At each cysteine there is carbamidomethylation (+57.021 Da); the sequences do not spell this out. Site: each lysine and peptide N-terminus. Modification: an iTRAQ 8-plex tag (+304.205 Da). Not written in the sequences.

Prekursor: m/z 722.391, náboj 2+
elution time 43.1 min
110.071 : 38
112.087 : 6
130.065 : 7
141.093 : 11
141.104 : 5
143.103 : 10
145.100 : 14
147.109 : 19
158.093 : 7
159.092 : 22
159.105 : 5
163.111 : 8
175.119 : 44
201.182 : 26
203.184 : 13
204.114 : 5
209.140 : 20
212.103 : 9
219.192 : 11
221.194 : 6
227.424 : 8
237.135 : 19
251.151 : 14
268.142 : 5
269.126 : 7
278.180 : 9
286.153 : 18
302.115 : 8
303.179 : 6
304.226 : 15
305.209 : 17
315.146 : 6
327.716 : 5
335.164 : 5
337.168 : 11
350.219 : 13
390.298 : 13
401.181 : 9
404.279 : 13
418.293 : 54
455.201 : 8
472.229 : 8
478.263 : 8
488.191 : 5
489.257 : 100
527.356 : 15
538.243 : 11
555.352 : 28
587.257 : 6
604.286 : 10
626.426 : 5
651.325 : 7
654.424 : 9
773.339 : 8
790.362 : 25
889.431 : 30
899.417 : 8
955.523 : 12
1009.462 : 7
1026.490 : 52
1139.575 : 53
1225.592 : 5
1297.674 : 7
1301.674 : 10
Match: LHVWDWQR
Match confidence: 0.99
Other contenders: none found
Molecular formula: C61[13C]7H98N19[15N]O15
Intensity explained: 62%
Backbone bonds with an ion: 7 of 7
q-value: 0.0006
Measured neutral mass: 1442.767 Da
Assignments:
ion	m/z
y1	175.12
y2	303.18
y3	489.26
y4	604.29
y5	790.36
y6	889.43
y7	1026.49
b1	418.29
b2	555.35
b3	654.42
b5	955.52
b5^2	478.26
y1-17	158.09
y2-17	286.15
y3-17	472.23
y4-17	587.26
y5-17	773.34
y7-17	1009.46
a1	390.30
a2	527.36
a3	626.43
internal-HV-28	209.14
internal-HV	237.14
internal-WD	302.12
internal-WQ	315.15
internal-VWD	401.18
internal-WDW	488.19
internal-HVWD	538.24
imm. H	110.07
imm. R-17	112.09
imm. W	159.09

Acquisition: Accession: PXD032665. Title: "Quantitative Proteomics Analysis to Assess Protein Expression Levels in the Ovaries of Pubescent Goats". Species sampled: Capra hircus. The protein sample was treated with trypsin for digestion. Run on Q Exactive HF.